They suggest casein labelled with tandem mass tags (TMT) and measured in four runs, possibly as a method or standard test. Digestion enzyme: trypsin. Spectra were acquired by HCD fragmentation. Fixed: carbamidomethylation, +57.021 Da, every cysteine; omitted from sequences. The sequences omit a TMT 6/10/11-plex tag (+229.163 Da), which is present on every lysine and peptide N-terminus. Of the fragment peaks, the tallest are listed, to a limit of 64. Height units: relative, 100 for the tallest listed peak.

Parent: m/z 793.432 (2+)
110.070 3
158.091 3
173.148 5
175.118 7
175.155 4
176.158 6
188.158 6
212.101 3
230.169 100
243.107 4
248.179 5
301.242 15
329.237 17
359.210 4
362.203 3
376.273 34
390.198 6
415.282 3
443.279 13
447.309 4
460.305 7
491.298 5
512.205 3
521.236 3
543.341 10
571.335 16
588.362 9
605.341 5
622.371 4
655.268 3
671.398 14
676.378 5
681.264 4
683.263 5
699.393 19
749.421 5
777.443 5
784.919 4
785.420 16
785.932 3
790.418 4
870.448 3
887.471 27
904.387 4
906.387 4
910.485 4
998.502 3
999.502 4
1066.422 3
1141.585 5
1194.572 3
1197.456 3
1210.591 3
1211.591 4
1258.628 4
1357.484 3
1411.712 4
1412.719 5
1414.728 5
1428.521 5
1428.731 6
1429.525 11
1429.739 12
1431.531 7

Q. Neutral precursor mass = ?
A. Subtract 1.00728 from the m/z and multiply the result by 2: 1584.849 Da.

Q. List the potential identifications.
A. VNQQPNANDK
Certainty: 0.99

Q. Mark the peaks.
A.
376.273,y1+
491.298,y2+
605.341,y3+
676.378,y4+
790.418,y5+
887.471,y6+
329.237,b1+
443.279,b2+
571.335,b3+
699.393,b4+
910.485,b6+
1210.591,b9+
870.448,y6-NH3+
998.502,y7-NH3+
301.242,a1+
415.282,a2+
543.341,a3+
671.398,a4+
784.919,p-NH3++
512.205,internal PNAND
230.169,tag ion
999.502,y7-NH3+ M+1
1211.591,b9+ M+1

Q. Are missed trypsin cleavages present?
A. None.

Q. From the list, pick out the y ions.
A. y1, y2, y3, y4, y5 and y6.

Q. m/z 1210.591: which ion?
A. m/z 1210.591 represents b9+, namely the first 9 residues (VNQQPNAND), charge 1+.